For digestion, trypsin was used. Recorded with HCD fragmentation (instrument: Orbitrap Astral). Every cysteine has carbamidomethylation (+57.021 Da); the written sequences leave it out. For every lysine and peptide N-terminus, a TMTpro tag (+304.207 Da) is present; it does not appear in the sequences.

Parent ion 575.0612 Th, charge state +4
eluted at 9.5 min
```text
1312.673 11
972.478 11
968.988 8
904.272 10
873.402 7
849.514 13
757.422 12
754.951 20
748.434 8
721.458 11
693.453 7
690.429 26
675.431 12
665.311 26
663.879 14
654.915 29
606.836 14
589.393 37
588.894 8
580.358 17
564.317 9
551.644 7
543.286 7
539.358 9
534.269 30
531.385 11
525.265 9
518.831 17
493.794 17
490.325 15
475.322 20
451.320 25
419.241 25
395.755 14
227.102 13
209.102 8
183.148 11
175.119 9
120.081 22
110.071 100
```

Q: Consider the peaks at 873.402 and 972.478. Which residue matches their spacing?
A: The gap amounts to 99.076; the matching residue is valine (V) at residue mass 99.068.

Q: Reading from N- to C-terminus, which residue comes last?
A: R = arginine.

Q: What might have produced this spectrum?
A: GIVFQHPEIVAHMDLMR
P(correct): 99%

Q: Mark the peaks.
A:
imm H 110.071
imm F 120.081
y1 175.119
internal-AH 209.102
internal-PE 227.102
y3 419.241
b2 475.322
b6(2+) 493.794
y4 534.269
y9(2+) 543.286
b8(2+) 606.836
y5 665.311
b4 721.458
b11(2+) 748.434
b5 849.514
y7 873.402
y8 972.478

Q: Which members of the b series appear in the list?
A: b2, b4, b5, b6, b8 and b11.

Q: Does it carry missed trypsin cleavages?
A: The peptide contains none.